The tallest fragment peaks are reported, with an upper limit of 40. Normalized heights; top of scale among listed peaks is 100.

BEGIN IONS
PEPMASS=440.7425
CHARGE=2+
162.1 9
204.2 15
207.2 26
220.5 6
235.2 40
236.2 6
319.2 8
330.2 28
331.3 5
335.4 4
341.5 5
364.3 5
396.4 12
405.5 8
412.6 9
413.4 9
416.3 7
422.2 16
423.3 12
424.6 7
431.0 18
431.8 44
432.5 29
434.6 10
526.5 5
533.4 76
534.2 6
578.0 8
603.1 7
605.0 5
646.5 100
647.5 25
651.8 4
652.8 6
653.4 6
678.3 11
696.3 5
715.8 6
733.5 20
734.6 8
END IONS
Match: FSITIDGK
Chance of being right: 99%
Modified residues: none; Molecular formula: C40H65N9O13; Theoretical neutral mass: 879.4702 Da; Stretches of unproven order: T4-I5, G7-K8
Peaks accounted for:
| m/z | ion |
|---|---|
| 204.2 | y2 |
| 207.2 | a2 |
| 235.2 | b2 |
| 319.2 | y3 |
| 330.2 | b3-H2O |
| 431.8 | p-H2O²⁺ |
| 533.4 | y5 |
| 534.2 | y5+i |
| 646.5 | y6 |
| 647.5 | y6+i |
| 733.5 | y7 |

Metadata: Organisms in this study: Bathymodiolus thermophilus and Bathymodiolus azoricus. The sample: material: gill tissue. Digestion: trypsin. Fragment tolerance: 0.5 m/z.